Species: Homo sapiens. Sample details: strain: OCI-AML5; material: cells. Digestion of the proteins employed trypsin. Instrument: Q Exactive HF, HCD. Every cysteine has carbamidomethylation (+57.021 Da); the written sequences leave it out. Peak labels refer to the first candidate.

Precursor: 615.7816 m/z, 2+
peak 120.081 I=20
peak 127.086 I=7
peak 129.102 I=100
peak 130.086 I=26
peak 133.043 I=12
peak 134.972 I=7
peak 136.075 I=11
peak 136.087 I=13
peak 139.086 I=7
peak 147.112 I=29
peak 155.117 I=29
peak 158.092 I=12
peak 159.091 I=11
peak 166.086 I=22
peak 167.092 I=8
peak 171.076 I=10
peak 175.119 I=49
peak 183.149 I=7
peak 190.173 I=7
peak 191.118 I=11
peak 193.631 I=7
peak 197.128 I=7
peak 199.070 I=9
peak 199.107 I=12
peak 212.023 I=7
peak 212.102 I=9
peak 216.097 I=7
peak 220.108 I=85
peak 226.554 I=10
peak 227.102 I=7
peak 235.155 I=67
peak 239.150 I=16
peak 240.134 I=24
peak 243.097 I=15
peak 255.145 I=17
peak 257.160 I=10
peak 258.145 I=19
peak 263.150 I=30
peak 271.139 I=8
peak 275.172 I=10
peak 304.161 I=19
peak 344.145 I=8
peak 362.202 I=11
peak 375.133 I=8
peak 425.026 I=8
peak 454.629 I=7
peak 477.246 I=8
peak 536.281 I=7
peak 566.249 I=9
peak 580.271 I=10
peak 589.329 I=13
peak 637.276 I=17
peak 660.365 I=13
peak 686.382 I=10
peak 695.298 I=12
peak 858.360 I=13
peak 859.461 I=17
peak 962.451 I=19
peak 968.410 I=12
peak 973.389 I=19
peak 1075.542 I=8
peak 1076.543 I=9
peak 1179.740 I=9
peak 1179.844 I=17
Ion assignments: 147.11: y1, 275.17: y2, 362.20: y3, 968.41: y8, 263.15: b2, 477.25: b4, 637.28: b5, 129.10: y1-H2O, 130.09: y1-NH3, 257.16: y2-H2O, 258.15: y2-NH3, 235.16: a2, 375.13: int(VDC), 133.04: immonium C(cam)
Best match: [Delta:H(2)C(2)]-VHVDCMTSQK
ID confidence: probable, 85%
Other contenders: none found
Mass error: -3.8 ppm
Matched intensity: 34%
Bond coverage: 6 of 9
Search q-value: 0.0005
From protein: Multifunctional protein CAD (CAD, P27708)
Position in protein: 1451-1460
Organism: Homo sapiens
Neutral mass: 1229.549 Da